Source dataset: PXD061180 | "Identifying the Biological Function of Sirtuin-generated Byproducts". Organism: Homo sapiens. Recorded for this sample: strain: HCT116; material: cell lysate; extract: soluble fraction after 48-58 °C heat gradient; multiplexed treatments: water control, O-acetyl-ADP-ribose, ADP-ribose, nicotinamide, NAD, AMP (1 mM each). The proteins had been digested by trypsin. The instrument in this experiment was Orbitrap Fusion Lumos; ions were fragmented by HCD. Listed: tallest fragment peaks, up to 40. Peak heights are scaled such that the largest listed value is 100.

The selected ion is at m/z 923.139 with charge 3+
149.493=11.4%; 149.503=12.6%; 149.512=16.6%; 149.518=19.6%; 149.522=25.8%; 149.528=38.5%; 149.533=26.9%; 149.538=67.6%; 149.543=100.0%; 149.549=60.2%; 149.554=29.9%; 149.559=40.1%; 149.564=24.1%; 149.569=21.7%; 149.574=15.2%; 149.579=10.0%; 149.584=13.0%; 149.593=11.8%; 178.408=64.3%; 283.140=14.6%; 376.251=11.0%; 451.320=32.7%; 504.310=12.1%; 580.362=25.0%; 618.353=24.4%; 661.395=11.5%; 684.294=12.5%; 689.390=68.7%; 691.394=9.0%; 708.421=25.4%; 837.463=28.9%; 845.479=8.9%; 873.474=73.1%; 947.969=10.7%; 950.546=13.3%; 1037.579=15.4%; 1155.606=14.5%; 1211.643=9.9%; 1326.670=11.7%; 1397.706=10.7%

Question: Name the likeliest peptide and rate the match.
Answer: [TMTpro]-AQNAPSPGQSQADSSSLEQEK[TMTpro] - 99%

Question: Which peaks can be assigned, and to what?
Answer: 283.140 int(NAP) | 376.251 b1 | 451.320 y1 | 504.310 b2 | 580.362 y2 | 618.353 b3 | 661.395 a4 | 689.390 b4 | 691.394 y3-NH3 | 708.421 y3 | 837.463 y4 | 845.479 a6 | 873.474 b6 | 947.969 y15(2+) | 950.546 y5 | 1037.579 y6 | 1155.606 b9 | 1211.643 y8 | 1326.670 y9 | 1397.706 y10

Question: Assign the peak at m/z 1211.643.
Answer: m/z 1211.643: y8, the last 8 residues (SSSLEQEK), charge 1+.